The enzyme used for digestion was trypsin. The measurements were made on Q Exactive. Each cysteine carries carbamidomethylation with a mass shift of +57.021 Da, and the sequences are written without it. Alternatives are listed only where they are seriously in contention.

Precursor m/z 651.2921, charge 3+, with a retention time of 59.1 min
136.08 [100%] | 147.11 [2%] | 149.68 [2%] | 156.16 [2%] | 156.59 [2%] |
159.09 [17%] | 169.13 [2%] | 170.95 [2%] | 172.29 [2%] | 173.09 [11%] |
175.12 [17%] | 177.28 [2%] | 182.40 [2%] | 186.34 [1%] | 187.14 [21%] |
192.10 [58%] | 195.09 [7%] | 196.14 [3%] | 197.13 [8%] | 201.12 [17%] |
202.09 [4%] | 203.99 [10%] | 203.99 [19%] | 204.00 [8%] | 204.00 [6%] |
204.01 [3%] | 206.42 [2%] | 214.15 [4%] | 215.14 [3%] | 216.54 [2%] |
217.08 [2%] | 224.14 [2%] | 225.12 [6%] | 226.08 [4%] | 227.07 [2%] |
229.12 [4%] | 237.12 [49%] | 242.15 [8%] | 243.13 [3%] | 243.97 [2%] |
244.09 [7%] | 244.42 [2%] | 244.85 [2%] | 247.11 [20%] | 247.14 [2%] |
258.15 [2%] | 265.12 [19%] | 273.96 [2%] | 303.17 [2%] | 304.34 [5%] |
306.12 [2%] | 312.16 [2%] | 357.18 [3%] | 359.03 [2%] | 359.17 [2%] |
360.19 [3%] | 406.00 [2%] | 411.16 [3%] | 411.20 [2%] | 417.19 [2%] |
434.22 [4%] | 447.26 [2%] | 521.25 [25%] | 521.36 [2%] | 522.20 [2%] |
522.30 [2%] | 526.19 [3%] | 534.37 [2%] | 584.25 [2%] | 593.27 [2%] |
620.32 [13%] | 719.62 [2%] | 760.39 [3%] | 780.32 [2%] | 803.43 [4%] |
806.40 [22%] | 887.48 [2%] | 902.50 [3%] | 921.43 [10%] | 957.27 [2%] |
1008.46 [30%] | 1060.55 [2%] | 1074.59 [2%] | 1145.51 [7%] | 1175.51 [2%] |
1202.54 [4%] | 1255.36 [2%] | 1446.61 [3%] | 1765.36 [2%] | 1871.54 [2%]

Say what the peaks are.
136.08: immonium Y, 159.09: immonium W, 175.12: y(1), 187.14: int(TI-CO), 195.09: int(GH), 197.13: int(TI-H2O), 214.15: int(IQ-CO), 215.14: int(TI), 237.12: a(2), 242.15: int(IQ), 244.09: int(QD), 247.11: b(2)-H2O, 265.12: b(2), 357.18: int(IQD), 360.19: b(3)-H2O, 411.16: int(EGHS), 417.19: y(3)-NH3, 434.22: y(3), 521.25: y(4), 620.32: y(5), 806.40: y(6), 921.43: y(7), 1008.46: y(8), 1145.51: y(9), 1202.54: y(10), 1446.61: y(12)

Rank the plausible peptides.
  YTIQDEGHSDWVSCVR [near certain]

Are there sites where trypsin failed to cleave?
None.